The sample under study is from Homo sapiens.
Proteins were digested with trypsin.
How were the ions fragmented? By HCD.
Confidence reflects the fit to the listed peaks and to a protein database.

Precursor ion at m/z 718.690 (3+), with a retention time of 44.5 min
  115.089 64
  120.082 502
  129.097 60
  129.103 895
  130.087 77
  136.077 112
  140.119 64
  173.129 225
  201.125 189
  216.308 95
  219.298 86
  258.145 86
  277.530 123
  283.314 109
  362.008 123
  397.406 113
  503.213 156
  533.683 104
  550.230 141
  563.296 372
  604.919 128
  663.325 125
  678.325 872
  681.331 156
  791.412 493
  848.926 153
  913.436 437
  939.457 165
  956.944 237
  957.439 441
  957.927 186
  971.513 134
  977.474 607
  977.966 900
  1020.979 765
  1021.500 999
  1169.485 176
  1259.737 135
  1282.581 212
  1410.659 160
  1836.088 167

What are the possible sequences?
ISGAEGTKLDDEFLDMERK
Posterior probability: 0.99

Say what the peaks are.
120.082  immonium F
129.103  y1-18
130.087  y1-17
173.129  a2
201.125  b2
258.145  b3
563.296  y4
678.325  y5
791.412  y6
848.926  y14(2+)
913.436  y15(2+)
977.474  y17(2+)
1020.979  y18(2+)
1410.659  y11